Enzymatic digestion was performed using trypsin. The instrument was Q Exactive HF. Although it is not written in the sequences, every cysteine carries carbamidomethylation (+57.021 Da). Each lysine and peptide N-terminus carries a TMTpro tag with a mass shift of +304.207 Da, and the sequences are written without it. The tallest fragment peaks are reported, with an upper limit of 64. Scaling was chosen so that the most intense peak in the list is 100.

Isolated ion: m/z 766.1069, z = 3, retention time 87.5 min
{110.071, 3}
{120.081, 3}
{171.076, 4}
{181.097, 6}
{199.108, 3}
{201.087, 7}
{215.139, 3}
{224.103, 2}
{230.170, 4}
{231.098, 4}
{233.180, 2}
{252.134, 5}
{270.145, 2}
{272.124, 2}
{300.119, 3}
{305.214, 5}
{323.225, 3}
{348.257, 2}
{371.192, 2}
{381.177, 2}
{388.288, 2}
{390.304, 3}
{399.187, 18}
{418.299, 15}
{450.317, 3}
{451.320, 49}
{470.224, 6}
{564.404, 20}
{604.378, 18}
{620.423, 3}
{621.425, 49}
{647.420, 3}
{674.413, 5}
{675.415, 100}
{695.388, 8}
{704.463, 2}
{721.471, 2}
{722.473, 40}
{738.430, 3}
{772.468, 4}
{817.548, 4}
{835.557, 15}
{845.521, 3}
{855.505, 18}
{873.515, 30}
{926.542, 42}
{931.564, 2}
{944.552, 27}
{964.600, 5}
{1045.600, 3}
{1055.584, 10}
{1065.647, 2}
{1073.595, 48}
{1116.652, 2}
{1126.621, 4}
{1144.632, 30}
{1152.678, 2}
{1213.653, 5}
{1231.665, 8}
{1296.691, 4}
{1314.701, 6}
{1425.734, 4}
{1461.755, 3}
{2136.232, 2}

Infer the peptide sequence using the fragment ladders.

Precursor: m/z 766.1069; charge: 3+; neutral mass: 2295.299 Da.

y-ion ladder, read starting at the C-terminus, from H2O plus a proton (19.018):
y1 451.320: +432.302 = K(+304.21)
y2 564.404: +113.084 = L/I
y3 621.425: +57.021 = G
y4 722.473: +101.048 = T
y5 835.557: +113.084 = L/I
y6 964.600: +129.043 = E
y7 1065.647: +101.047 = T
y8 1152.678: +87.031 = S
Gap between the last y ion and the whole peptide (MH+): 1143.63 = a gap, left open

Reading from the N-terminal end, the b series starts at a proton (1.007):
b1 418.299: +417.292 = L/I with the terminal +304.21
b2 604.378: +186.079 = W
b3 675.415: +71.037 = A
b4 772.468: +97.053 = P
b5 873.515: +101.047 = T
b6 944.552: +71.037 = A
b7 1073.595: +129.043 = E
b8 1144.632: +71.037 = A
b9 1231.665: +87.033 = S
b11 1461.755: +230.090 = possibly E + T, or M + V

With a calculated mass of 2295.297 Da, IWAPTAEASTELTGLK is the matched peptide. The ladders do not distinguish L from I.

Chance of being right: 0.99
Fragment ions: y1 = 451.32, y2 = 564.40, y3 = 621.43, y4 = 722.47, y5 = 835.56, y6 = 964.60, y7 = 1065.65, y8 = 1152.68, b1 = 418.30, b2 = 604.38, b3 = 675.42, b4 = 772.47, b5 = 873.52, b6 = 944.55, b7 = 1073.60, b8 = 1144.63, b9 = 1231.67, b11 = 1461.76, y4-H2O = 704.46, y5-H2O = 817.55, b5-H2O = 855.51, b6-H2O = 926.54, b7-H2O = 1055.58, b8-H2O = 1126.62, b9-H2O = 1213.65, b10-H2O = 1314.70, a1 = 390.30, a3 = 647.42, a5 = 845.52, a7 = 1045.60, int(PT-H2O) = 181.10, int(PT) = 199.11, int(AE) = 201.09, int(LT) = 215.14, int(TE) = 231.10, int(APT-H2O) = 252.13, int(APT) = 270.15, int(AEA) = 272.12, int(PTAE) = 399.19, int(PTAEA) = 470.22, tag ion = 305.21